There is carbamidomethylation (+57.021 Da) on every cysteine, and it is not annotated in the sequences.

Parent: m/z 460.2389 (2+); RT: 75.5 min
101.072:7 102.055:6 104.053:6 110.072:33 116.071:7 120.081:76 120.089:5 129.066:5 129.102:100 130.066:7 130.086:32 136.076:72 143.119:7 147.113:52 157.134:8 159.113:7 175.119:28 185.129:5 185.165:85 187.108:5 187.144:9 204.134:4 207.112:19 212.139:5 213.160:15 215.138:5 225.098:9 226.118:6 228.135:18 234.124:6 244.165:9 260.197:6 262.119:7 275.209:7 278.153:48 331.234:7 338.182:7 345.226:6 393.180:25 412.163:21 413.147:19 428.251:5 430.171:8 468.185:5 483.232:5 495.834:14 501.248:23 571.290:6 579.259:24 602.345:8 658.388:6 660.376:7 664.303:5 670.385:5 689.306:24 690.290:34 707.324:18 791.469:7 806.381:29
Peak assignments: 147.113: y1 +K, 278.153: y2 +M, 393.180: y3 +D, 579.259: y4 +W, 707.324: y5 +Q, 806.381: y6 +V, 213.160: b2 +IV, 129.102: y1-H2O, 130.086: y1-NH3, 689.306: y5-H2O, 690.290: y5-NH3, 185.165: a2, 430.171: internal QWD, 101.072: Q immonium, 104.053: M immonium
Ranked matches:
#1 IVQWDMK	near certain
Theoretical neutral mass: 918.4633 Da
Share of listed intensity explained: 49%
Bonds covered: 6 of 6

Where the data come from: Digestion protease: trypsin. Mass spectrometer: Q Exactive.